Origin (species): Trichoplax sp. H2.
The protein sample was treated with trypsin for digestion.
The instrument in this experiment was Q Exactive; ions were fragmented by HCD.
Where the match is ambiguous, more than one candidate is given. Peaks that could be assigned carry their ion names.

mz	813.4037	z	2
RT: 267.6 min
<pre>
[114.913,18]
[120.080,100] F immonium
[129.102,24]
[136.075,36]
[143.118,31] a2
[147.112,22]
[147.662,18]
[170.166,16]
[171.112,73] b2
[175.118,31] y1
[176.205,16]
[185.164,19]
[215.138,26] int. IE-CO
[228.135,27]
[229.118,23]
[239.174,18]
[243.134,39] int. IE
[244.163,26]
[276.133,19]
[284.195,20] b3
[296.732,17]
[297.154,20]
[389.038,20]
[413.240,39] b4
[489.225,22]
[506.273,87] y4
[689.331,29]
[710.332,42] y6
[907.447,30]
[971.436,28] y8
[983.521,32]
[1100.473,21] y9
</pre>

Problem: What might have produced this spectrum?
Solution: AVIELENFGM[Oxidation]PFSR (firm)